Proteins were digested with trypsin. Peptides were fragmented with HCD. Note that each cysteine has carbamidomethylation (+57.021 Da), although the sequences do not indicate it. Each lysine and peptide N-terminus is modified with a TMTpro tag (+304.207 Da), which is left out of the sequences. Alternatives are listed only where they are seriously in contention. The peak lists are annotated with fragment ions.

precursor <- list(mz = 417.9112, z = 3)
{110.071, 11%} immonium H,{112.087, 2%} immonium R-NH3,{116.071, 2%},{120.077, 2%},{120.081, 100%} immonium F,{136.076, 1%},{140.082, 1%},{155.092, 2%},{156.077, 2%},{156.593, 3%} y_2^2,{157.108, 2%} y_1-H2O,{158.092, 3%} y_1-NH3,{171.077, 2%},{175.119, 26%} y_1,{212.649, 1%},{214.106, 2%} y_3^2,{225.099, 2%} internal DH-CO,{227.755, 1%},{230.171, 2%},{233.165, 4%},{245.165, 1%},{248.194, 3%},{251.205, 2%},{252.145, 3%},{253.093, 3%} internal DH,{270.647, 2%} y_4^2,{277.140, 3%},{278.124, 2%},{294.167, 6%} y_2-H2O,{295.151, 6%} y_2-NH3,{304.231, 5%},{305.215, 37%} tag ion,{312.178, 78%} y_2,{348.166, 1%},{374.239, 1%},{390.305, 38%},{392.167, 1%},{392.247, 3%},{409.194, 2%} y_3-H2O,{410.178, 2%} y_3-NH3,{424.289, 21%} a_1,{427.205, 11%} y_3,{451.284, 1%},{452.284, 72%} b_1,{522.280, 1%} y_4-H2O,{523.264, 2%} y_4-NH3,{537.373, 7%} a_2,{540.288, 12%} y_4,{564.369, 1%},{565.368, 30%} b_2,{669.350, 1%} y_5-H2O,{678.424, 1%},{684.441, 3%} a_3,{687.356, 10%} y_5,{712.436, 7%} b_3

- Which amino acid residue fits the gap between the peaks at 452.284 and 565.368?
  The separation is 113.084, consistent with leucine or isoleucine (L/I) at residue mass 113.084.

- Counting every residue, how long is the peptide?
  Length: 7 residues.

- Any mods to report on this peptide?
  No, none.

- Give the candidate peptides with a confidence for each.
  {"FLFLDHR": "99%"}

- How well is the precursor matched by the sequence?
  The calculated m/z comes out at 417.9105, for an error of +1.7 ppm.

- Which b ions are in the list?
  b1, b2 and b3.

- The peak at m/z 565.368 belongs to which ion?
  Assignment for m/z 565.368: b_2, i.e. the first 2 residues (FL), charge 1+.

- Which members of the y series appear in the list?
  y1, y2, y3, y4 and y5.